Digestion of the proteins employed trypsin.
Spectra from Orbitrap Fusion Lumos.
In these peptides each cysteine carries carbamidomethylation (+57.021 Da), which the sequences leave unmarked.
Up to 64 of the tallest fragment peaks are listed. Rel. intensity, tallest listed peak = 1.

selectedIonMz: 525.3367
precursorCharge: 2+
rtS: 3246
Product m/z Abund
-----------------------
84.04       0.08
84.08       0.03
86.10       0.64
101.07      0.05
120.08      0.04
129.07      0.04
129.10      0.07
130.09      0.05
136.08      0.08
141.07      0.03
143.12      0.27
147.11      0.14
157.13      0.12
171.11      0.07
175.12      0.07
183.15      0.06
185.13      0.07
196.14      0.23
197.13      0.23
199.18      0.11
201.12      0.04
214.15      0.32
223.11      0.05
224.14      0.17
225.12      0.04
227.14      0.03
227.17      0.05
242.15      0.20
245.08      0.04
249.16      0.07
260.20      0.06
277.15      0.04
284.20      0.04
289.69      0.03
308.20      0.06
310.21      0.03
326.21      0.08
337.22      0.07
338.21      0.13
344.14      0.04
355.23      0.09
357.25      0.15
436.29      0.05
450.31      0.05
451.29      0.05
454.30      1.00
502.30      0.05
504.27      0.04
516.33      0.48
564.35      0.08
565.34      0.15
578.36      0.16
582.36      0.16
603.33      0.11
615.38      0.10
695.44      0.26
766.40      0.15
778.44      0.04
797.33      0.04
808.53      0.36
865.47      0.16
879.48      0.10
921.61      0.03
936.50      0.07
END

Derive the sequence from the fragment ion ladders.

The precursor ion (m/z 525.3367, charge 2+) has a neutral mass of 1048.659 Da.

For the y series, read from the C-terminus and start from water plus a proton (19.018):
y1 147.11: +128.09 = K
y2 260.20: +113.09 = L/I
y3 357.25: +97.05 = P
y4 454.30: +97.05 = P
y5 582.36: +128.06 = Q
y6 695.44: +113.08 = L/I
y7 808.53: +113.09 = L/I
y8 921.61: +113.08 = L/I
How far from the last y ion to MH+? 128.06 = Q

b series read N-terminus first; origin at a proton (1.007):
b2 242.15: +241.14 = maybe L/I + Q; order not shown
b3 355.23: +113.08 = L/I

Record: peptide QLLLQPPIK, matched; mass 1048.664 Da, calculated. The steps do not tell L from I, so the letters chosen there are not shown by the ladders.

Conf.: 0.99
Peaks accounted for: 84.04 [Imm-Q-NH3], 84.08 [Imm-K-NH3], 86.10 [Imm-L/I], 101.07 [a1], 129.10 [y1-H2O], 130.09 [y1-NH3], 147.11 [y1], 199.18 [internal LL-CO], 214.15 [a2], 224.14 [b2-H2O], 225.12 [b2-NH3], 227.17 [internal LL], 242.15 [b2], 260.20 [y2], 308.20 [internal PPI], 337.22 [b3-H2O], 338.21 [b3-NH3], 355.23 [b3], 357.25 [y3], 436.29 [y4-H2O], 450.31 [b4-H2O], 451.29 [b4-NH3], 454.30 [y4], 516.33 [prec-H2O++], 565.34 [y5-NH3], 578.36 [b5-H2O], 582.36 [y5], 695.44 [y6], 808.53 [y7], 921.61 [y8]